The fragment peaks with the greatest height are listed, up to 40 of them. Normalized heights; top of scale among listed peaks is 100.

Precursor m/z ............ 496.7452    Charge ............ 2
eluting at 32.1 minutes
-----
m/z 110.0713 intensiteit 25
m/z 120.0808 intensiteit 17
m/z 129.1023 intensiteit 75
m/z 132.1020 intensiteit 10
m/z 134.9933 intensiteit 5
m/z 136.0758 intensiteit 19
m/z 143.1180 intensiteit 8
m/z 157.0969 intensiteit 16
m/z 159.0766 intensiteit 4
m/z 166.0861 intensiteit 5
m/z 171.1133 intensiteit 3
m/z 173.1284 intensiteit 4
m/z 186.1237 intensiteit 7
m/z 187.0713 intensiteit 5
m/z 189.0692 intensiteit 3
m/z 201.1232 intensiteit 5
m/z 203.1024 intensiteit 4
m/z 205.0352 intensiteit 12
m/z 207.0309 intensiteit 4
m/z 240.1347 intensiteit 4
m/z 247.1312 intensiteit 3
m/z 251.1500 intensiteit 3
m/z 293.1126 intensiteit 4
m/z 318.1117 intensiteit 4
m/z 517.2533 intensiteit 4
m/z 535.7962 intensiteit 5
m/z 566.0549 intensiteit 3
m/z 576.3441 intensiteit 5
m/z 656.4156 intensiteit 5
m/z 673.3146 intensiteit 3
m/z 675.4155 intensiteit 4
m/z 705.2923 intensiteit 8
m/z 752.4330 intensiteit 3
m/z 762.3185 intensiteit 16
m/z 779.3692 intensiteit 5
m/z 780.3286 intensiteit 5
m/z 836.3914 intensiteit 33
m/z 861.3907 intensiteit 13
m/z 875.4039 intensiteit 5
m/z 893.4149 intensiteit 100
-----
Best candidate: VGGGSRMTDL
Estimated probability: 0.99
Formula: C39H69N13O15S
Monoisotopic mass: 991.4757 Da
Mass error: +0.2 ppm
Backbone bonds with an ion: 5 of 9
From protein: Translation initiation factor eIF2B subunit gamma (EIF2B3, Q9NR50)
Residues: 10-19
Measured neutral mass: 991.476 Da
What each peak is:
y1 +L: 132.1020
y2 +D: 247.1312
y7: 779.3692
y8 +G: 836.3914
y9 +G: 893.4149
b2 +VG: 157.0969
b9: 861.3907
y9-H2O: 875.4039
a2: 129.1023
a3: 186.1237

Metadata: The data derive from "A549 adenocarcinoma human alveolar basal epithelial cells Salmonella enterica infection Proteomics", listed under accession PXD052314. Species listed for the study: Escherichia coli and Homo sapiens. Sample details: strain: A549; material: cells. No protease step here; the peptides were measured undigested. These are HCD spectra acquired on Orbitrap Exploris 480.